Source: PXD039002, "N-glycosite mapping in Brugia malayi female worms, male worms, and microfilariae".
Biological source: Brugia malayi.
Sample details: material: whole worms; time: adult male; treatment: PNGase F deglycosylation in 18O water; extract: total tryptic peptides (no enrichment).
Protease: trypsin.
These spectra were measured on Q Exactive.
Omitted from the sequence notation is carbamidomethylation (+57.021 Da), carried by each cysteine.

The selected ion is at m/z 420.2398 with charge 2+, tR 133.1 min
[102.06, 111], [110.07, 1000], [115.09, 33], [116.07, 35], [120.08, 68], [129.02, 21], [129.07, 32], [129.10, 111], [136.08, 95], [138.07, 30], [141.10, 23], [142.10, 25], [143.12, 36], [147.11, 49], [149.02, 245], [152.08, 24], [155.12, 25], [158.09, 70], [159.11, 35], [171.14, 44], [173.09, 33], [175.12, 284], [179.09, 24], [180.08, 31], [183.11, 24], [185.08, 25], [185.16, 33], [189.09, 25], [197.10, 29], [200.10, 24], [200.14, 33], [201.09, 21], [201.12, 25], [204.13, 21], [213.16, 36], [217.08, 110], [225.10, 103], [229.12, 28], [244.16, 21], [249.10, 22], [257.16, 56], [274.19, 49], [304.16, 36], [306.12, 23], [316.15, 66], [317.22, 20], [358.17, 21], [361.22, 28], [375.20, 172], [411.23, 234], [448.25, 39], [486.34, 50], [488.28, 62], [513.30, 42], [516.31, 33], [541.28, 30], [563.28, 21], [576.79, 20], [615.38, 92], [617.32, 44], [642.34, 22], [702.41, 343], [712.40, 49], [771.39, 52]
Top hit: HSEVLVR (very high, 99%)
Modified residues: none
Molecular formula: C36H62N12O11
Monoisotopic mass: 838.4661 Da
Mass error: -1.3 ppm
Matched intensity: 59%
Cleavages seen: 5 of 6
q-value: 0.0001
Source protein: Bm14680 (Bm14680, A0A0J9XRE3)
Protein's organism: Brugia malayi
Precursor neutral mass: 838.465 Da
Peak labels: {"102.06": "immonium E", "110.07": "immonium H", "158.09": "y1-NH3", "175.12": "y1", "185.16": "internal VL-CO", "189.09": "internal SE-CO", "197.10": "a2", "201.12": "internal EV-CO", "213.16": "internal VL", "217.08": "internal SE", "225.10": "b2", "229.12": "internal EV", "257.16": "y2-NH3", "274.19": "y2", "316.15": "internal SEV", "411.23": "prec-H2O++", "486.34": "y4", "615.38": "y5", "702.41": "y6"}
Apparently also in the isolation window: KIEAAEEIAER [z=3] - y2 304.16, y3 375.20, y4 488.28, b5 513.30, y5 617.32, b6 642.34, b7 771.39